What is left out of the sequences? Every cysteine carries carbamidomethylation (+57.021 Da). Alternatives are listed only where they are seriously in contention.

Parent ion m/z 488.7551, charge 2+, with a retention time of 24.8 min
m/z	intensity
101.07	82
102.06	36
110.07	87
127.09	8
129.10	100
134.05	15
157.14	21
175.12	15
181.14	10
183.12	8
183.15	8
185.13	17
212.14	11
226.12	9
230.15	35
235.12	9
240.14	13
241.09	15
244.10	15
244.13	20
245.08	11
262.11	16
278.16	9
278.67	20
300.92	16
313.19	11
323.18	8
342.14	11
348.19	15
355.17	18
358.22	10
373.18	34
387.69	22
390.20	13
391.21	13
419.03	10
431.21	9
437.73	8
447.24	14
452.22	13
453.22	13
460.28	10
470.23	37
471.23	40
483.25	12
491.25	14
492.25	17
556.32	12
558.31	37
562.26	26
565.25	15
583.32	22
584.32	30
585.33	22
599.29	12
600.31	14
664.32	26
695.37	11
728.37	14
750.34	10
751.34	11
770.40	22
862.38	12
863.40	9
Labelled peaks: 175.12: y1, 565.25: y4, 664.32: y5, 185.13: b2, 313.19: b3, 387.69: y6-H2O 2+, 157.14: a2, 101.07: Imm-Q, 102.06: Imm-E
Best hit: LAQVENM[Oxidation]R 0.90
Modified residues: oxidation on M7
Monoisotopic mass: 975.4808 Da
Precursor error: +15.2 ppm
Cleavages seen: 4 of 7
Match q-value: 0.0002
Order taken from the database: L1-A2, E5-M7
Probable co-eluting peptide: KDEPIQEETKQD [z=3] - 134.05: y1, 244.13: b2, 262.11: y2, 373.18: b3, 390.20: y3, 470.23: b4, 491.25: y4, 583.32: b5

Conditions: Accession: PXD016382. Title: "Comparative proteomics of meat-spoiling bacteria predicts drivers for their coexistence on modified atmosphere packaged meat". Experimental condition: material: bacterial cells; medium: meat simulation medium; time: exponential growth phase. Digested with trypsin. Acquisition details: instrument Q Exactive HF-X, fragmentation HCD.